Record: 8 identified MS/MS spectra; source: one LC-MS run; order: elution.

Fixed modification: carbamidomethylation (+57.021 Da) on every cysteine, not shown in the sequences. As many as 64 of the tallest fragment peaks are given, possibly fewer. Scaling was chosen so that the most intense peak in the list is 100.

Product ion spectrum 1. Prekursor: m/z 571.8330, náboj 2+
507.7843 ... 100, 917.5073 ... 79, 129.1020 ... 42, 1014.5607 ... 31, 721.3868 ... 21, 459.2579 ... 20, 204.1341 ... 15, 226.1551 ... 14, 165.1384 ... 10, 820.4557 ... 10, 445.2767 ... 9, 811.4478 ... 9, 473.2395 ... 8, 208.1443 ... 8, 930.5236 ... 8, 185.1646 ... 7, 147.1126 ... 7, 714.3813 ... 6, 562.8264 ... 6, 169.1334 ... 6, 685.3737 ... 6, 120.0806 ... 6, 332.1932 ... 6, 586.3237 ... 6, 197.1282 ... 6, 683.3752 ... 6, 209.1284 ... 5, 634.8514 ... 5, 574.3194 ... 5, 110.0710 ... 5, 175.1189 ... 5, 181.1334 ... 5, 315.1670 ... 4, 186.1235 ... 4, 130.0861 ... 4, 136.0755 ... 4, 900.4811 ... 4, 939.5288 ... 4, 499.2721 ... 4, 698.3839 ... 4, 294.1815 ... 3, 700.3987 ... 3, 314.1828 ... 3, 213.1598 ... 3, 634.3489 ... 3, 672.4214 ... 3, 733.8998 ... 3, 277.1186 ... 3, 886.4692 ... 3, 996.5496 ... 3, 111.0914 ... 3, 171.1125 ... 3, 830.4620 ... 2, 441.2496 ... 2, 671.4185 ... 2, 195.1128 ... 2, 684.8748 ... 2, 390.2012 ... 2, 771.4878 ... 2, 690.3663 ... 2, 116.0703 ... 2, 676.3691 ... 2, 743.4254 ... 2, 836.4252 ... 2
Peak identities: 507.7843 y9 2+, 917.5073 y8, 129.1020 y1-H2O, 1014.5607 y9, 721.3868 y6, 459.2579 y8 2+, 204.1341 y2, 226.1551 b2, 820.4557 y7, 445.2767 y4, 473.2395 int. PVFE, 208.1443 b2-H2O, 147.1126 y1, 714.3813 int. PVFELQ, 562.8264 precursor-H2O 2+, 169.1334 int. PV-CO, 120.0806 Imm-F, 332.1932 y3, 586.3237 int. PVFEL, 197.1282 int. PV, 683.3752 int. PPVFEL, 209.1284 b2-NH3, 574.3194 y5, 315.1670 y3-NH3, 186.1235 y2-H2O, 130.0861 y1-NH3, 900.4811 y8-NH3, 939.5288 b8, 499.2721 y9-NH3 2+, 698.3839 b6, 294.1815 int. PPV, 314.1828 y3-H2O, 277.1186 int. FE, 996.5496 b9, 441.2496 int. PPVF, 195.1128 int. PP, 390.2012 int. FEL
Plausible peptides:
* KPPVFELQGK [0.99]
Molecular formula: C54H87N13O14 | Precursor error: +1.7 ppm | Bond coverage: 9 of 9 | Neutral mass: 1141.651 Da

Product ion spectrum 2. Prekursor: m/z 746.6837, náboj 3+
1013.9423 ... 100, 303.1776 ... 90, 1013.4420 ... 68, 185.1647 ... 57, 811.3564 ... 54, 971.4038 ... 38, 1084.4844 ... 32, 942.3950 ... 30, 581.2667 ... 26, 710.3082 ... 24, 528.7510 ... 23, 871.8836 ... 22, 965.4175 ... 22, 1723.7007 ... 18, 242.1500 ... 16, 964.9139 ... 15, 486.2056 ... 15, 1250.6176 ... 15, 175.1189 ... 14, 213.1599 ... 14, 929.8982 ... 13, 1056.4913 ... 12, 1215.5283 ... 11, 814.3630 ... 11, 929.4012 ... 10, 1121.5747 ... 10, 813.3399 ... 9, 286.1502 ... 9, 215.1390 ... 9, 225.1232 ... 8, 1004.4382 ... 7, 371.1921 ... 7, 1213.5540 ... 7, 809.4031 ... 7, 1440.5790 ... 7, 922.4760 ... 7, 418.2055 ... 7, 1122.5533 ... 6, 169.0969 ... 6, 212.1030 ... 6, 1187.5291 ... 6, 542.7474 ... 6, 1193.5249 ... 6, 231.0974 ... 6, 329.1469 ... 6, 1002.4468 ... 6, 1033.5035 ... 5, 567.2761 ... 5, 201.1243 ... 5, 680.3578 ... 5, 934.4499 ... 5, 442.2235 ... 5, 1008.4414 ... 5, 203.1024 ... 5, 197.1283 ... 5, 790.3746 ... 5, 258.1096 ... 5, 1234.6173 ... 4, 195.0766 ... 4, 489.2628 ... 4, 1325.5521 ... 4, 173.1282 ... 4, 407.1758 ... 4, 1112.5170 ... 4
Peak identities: 1013.9423 y17 2+ iso1, 303.1776 y2, 1013.4420 y17 2+, 185.1647 a2, 811.3564 y6, 942.3950 y7, 581.2667 y4, 710.3082 y5, 871.8836 y14 2+, 965.4175 y16 2+ iso1, 964.9139 y16 2+, 175.1189 y1, 213.1599 b2, 929.8982 y15 2+ iso1, 814.3630 y13 2+, 929.4012 y15 2+, 286.1502 y2-NH3, 1004.4382 y17-H2O 2+, 1213.5540 y10, 418.2055 y3, 169.0969 int. PA, 231.0974 int. ET, 203.1024 int. ET-CO, 197.1283 int. VP, 1325.5521 y11-NH3, 1112.5170 y9
Plausible peptides:
* LVPADDREETGLMTEYDQR [0.99]
Molecular formula: C93H148N26O36S | Precursor error: +1.0 ppm | Bond coverage: 14 of 18 | Neutral mass: 2237.029 Da

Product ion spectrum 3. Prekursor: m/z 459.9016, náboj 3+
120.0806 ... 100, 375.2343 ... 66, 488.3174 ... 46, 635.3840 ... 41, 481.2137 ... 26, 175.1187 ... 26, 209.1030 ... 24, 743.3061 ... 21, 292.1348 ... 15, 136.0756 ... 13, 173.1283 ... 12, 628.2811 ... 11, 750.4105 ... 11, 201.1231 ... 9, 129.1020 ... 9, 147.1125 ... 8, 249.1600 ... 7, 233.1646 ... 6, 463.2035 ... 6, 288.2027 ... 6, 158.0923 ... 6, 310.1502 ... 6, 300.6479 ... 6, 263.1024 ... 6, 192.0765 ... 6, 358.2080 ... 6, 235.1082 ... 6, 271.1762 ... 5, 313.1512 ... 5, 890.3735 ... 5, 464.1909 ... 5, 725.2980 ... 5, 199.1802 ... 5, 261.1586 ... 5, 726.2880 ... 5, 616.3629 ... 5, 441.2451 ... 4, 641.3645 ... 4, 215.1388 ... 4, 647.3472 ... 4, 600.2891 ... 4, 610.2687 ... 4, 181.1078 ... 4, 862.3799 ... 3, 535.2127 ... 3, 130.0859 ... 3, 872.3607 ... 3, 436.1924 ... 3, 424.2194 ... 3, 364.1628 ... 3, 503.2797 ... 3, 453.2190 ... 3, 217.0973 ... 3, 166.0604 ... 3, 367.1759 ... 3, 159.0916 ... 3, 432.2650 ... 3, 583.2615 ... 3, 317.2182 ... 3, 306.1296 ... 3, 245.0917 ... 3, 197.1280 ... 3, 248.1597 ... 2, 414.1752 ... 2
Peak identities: 120.0806 Imm-F, 375.2343 y3, 488.3174 y4, 635.3840 y5, 481.2137 b5, 175.1187 y1, 209.1030 b2, 743.3061 b7, 292.1348 b3-H2O, 173.1283 int. LS-CO, 628.2811 b6, 750.4105 y6, 201.1231 int. LS, 233.1646 int. FL-CO, 463.2035 b5-H2O, 288.2027 y2, 158.0923 y1-NH3, 310.1502 b3, 263.1024 int. FD, 358.2080 y3-NH3, 235.1082 int. FD-CO, 271.1762 y2-NH3, 890.3735 b8, 464.1909 b5-NH3, 725.2980 b7-H2O, 261.1586 int. FL, 726.2880 b7-NH3, 600.2891 a6, 610.2687 b6-H2O, 181.1078 a2, 862.3799 a8, 872.3607 b8-H2O, 453.2190 a5, 367.1759 b4, 306.1296 b6-NH3 2+
Plausible peptides:
* AHTGNFDFLSLR [0.99]
Molecular formula: C62H92N18O18 | Precursor error: -0.5 ppm | Bond coverage: 10 of 11 | Neutral mass: 1376.683 Da

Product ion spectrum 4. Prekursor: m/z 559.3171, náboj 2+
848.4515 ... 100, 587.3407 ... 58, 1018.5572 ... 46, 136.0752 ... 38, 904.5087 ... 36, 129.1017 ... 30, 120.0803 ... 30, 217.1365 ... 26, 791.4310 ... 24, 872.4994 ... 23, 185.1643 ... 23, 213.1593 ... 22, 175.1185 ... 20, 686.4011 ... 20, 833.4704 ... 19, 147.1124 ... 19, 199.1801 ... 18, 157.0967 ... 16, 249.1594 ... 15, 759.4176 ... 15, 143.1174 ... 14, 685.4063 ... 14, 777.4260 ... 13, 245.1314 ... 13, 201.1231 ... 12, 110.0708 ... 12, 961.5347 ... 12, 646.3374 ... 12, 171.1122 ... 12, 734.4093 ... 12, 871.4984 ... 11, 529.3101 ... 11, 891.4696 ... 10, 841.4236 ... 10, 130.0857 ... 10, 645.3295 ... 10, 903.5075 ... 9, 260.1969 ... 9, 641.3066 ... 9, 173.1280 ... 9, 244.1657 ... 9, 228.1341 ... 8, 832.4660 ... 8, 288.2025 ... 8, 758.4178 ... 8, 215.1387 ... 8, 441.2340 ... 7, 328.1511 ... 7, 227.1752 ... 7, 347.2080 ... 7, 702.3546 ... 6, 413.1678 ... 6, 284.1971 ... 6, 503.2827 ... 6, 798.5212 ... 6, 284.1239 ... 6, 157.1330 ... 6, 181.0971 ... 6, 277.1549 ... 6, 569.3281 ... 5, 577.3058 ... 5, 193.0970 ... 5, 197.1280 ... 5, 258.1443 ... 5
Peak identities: 848.4515 y8, 587.3407 y5, 1018.5572 y10, 129.1017 a2, 120.0803 Imm-F, 791.4310 y7, 147.1124 y1, 157.0967 b2, 961.5347 y9, 734.4093 y6, 130.0857 y1-NH3, 260.1969 y2, 228.1341 int. GLG, 441.2340 int. PTEL, 328.1511 int. PTE, 569.3281 y5-H2O
Plausible peptides:
* VGLGGFPTELK [0.99]
Molecular formula: C52H84N12O15 | Precursor error: +1.6 ppm | Bond coverage: 8 of 10 | Neutral mass: 1116.620 Da

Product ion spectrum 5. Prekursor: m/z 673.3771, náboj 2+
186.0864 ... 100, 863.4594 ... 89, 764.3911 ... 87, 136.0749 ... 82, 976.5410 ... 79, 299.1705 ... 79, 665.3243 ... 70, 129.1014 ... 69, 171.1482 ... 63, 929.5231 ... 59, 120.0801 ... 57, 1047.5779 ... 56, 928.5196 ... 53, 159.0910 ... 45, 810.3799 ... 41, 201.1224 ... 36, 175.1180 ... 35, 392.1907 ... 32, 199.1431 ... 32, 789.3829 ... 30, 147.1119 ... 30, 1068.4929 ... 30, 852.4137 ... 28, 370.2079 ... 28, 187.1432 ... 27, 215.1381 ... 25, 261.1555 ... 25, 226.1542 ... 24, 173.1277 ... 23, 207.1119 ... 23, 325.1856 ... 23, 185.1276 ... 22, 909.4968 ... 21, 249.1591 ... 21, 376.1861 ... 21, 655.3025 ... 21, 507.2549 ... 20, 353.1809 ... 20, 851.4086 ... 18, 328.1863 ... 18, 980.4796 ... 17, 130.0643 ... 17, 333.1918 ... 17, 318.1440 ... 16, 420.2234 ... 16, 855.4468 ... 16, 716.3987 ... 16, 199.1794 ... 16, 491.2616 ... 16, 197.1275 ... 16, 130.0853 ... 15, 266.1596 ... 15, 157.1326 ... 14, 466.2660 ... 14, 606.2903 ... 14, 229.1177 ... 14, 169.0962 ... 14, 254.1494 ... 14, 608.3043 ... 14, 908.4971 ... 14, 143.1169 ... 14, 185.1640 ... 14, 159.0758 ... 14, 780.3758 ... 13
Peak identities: 186.0864 b2, 863.4594 y8, 764.3911 y7, 976.5410 y9, 299.1705 b3, 665.3243 y6, 129.1014 y1-H2O, 1047.5779 y10, 159.0910 Imm-W, 147.1119 y1, 370.2079 b4, 909.4968 b10-NH3, 507.2549 y4, 353.1809 b4-NH3, 333.1918 y2, 420.2234 y3, 130.0853 y1-NH3, 466.2660 b5-NH3, 608.3043 y5
Plausible peptides:
* ANLALVVGTSSWK [0.99]
Molecular formula: C61H100N16O18 | Precursor error: -0.4 ppm | Bond coverage: 11 of 12 | Neutral mass: 1344.740 Da

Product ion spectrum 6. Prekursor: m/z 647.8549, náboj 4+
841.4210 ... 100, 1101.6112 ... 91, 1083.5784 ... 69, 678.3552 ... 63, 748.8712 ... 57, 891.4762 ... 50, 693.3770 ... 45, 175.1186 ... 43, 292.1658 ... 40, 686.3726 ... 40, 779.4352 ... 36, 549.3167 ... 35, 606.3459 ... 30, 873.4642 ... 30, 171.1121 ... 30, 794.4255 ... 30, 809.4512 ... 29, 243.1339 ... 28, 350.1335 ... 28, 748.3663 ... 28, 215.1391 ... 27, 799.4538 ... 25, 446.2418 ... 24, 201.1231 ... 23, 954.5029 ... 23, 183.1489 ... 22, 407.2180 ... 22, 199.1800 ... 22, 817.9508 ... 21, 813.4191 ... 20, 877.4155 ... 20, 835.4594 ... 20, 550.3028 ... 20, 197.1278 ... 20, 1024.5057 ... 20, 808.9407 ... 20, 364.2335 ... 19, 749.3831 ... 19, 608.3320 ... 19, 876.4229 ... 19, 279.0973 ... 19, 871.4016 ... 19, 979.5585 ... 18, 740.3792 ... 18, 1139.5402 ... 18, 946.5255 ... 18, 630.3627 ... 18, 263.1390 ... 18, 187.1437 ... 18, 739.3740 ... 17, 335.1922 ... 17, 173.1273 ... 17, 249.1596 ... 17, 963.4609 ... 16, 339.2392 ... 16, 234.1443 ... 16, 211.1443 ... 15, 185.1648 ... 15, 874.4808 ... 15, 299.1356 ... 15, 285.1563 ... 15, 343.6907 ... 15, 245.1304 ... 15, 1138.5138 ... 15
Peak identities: 841.4210 b7, 1101.6112 y11, 678.3552 b6, 891.4762 y9, 693.3770 y7, 292.1658 int. YK, 606.3459 y6, 873.4642 y9-H2O, 794.4255 y8, 243.1339 int. LE, 215.1391 int. TL, 446.2418 y9 2+, 954.5029 b8, 183.1489 int. PL-CO, 199.1800 a2, 817.9508 y15 2+, 813.4191 a7, 550.3028 b5, 197.1278 int. TL-H2O, 808.9407 y15-H2O 2+, 364.2335 b3, 187.1437 int. TL-CO, 335.1922 y3, 339.2392 int. KPL, 234.1443 y2, 211.1443 int. PL
Plausible peptides:
* LLHGEQYLELYKPLPTSGTLTSK [0.99]
Molecular formula: C119H190N28O36 | Precursor error: +0.3 ppm | Bond coverage: 12 of 22 | Neutral mass: 2587.390 Da

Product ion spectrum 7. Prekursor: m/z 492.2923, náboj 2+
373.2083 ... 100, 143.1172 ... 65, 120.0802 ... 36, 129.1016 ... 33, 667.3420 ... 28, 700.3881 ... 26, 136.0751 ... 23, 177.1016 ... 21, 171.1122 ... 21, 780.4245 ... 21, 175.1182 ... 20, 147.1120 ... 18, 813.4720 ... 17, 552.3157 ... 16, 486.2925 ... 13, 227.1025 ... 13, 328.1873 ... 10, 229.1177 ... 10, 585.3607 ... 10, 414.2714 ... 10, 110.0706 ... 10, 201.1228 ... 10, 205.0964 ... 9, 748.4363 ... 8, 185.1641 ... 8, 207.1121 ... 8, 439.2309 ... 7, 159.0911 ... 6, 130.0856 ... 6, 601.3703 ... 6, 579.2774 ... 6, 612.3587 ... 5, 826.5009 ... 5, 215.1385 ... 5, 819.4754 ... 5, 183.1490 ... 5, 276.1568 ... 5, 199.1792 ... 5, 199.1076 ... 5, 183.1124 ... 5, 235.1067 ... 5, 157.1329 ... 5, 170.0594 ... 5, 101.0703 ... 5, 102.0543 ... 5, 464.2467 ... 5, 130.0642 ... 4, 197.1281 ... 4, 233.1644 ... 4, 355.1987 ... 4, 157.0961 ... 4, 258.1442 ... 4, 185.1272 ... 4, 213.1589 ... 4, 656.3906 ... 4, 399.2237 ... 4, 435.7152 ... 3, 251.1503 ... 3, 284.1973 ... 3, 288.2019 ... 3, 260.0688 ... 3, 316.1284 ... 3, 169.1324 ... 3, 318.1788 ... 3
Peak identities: 373.2083 y3, 143.1172 a2, 129.1016 y1-H2O, 700.3881 y6, 171.1122 b2, 147.1120 y1, 813.4720 y7, 486.2925 y4, 227.1025 int. PE, 328.1873 int. LDV, 229.1177 int. LD, 585.3607 y5, 201.1228 int. LD-CO, 185.1641 int. VI-CO, 130.0856 y1-NH3, 276.1568 y2, 199.1076 int. PE-CO, 102.0543 Imm-E, 355.1987 y3-H2O, 258.1442 y2-H2O, 213.1589 int. VI, 399.2237 b4, 284.1973 b3
Plausible peptides:
* GLLDVIPEK [0.99]
Molecular formula: C45H78N10O14 | Precursor error: +0.2 ppm | Bond coverage: 7 of 8 | Neutral mass: 982.570 Da

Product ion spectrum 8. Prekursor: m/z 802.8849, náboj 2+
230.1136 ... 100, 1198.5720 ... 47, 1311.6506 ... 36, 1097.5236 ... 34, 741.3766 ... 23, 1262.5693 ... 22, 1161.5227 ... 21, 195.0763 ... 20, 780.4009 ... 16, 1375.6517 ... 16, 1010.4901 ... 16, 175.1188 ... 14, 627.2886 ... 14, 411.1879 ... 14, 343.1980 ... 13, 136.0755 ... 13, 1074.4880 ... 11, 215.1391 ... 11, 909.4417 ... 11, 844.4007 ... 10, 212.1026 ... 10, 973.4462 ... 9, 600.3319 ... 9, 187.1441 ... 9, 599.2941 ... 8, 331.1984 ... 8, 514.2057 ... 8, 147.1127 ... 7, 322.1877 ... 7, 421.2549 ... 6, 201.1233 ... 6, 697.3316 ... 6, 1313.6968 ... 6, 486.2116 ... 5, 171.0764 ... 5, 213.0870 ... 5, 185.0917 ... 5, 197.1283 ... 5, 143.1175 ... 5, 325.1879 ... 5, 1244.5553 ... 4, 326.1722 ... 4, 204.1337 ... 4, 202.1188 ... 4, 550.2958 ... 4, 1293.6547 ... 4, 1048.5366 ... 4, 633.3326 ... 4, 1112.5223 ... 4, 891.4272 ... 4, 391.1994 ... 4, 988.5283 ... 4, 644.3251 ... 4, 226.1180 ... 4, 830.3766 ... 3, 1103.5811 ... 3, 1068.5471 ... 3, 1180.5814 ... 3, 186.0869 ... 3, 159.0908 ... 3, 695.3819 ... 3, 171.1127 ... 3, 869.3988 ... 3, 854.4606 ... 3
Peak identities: 230.1136 b2, 1198.5720 y10-CH4SO, 1311.6506 y11-CH4SO, 1097.5236 y9-CH4SO, 1262.5693 y10, 1161.5227 y9, 780.4009 y6-CH4SO, 1375.6517 y11, 1010.4901 y8-CH4SO, 175.1188 y1, 343.1980 b3, 1074.4880 y8, 215.1391 int. LT, 909.4417 y7-CH4SO, 844.4007 y6, 212.1026 b2-H2O, 973.4462 y7, 187.1441 int. LT-CO, 322.1877 y2, 421.2549 y3, 697.3316 y5, 213.0870 b2-NH3, 197.1283 int. LT-H2O, 325.1879 b3-H2O, 1244.5553 y10-H2O, 326.1722 b3-NH3, 202.1188 a2, 550.2958 y4, 633.3326 y5-CH4SO
Plausible peptides:
* TQLTSTEFM[Oxidation]EVFR [0.99]
Molecular formula: C70H109N17O24S | Precursor error: +0.0 ppm | Bond coverage: 11 of 12 | Neutral mass: 1603.755 Da

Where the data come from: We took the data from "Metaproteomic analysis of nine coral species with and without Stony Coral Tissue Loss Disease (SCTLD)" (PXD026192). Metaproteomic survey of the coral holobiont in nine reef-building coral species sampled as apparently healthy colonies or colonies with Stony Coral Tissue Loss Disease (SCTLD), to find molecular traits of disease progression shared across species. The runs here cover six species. The sample: organism: Dichocoenia stokesii; material: coral nubbin (tissue with skeleton). Protease used: trypsin. Instrument | Orbitrap Fusion Lumos.